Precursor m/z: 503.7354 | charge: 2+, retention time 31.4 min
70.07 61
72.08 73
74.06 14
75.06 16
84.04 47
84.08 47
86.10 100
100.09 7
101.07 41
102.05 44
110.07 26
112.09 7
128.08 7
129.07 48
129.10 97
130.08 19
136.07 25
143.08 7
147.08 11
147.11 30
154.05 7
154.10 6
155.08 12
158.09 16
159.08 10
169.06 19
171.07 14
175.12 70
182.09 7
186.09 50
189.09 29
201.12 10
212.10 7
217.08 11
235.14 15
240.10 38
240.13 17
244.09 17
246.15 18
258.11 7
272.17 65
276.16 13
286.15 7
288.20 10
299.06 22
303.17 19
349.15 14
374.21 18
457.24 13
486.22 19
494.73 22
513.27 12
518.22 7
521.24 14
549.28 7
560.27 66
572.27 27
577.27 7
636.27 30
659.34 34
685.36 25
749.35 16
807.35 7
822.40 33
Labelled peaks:
m/z 175.12: y1 +R
m/z 246.15: y2 +A
m/z 303.17: y3 +G
m/z 374.21: y4 +A
m/z 521.24: y5 +M(ox)
m/z 636.27: y6 +D
m/z 749.35: y7 +L
m/z 258.11: b2 +EQ
m/z 486.22: b4 +LD
m/z 158.09: y1-NH3
m/z 286.15: y3-NH3
m/z 572.27: y6-CH4SO
m/z 685.36: y7-CH4SO
m/z 240.10: b2-H2O
m/z 102.05: a1
m/z 494.73: p-H2O++
m/z 84.04: imm. E-H2O
m/z 86.10: imm. L/I
m/z 101.07: imm. Q
m/z 112.09: imm. R-NH3
Assignment: EQLDM(ox)AGAR
Posterior probability: 99%
Modifications: oxidation on M5 | Formula: C39H67N13O16S | Calculated mass: 1005.4549 Da | Precursor error: +1.3 ppm | Matched intensity: 36% | Bonds covered: 7 of 8 | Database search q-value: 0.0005 | Protein's organism: Mus musculus | Neutral mass: 1005.456 Da

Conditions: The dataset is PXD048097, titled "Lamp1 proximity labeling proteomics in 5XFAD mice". The sample comes from Mus musculus. Recorded for this sample: treatment: proximity labeling with Lamp1 bait. The digest was prepared with trypsin. Fragmentation by HCD; spectra measured on Q Exactive.